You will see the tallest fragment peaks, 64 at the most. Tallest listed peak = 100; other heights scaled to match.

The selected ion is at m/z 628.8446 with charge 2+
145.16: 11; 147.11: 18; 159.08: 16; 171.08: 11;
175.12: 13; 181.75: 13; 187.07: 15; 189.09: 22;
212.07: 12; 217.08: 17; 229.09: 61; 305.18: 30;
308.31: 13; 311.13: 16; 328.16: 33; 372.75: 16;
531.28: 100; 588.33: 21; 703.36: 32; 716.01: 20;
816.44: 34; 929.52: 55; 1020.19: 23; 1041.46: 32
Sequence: NNVLLDGRPMK
P(correct): 99%
Mods: none; Neutral mass: 1255.675 Da
Annotated peaks: y1 at 147.11, b2-NH3 at 212.07, b2 at 229.09, b3-NH3 at 311.13, b3 at 328.16, y5 at 588.33, y6 at 703.36, y7 at 816.44, y8 at 929.52

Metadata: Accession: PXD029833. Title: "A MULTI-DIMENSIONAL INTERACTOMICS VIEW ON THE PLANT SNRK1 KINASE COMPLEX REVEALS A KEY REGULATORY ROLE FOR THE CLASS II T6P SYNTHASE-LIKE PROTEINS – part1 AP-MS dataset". The material is from Arabidopsis thaliana. enzyme=trypsin.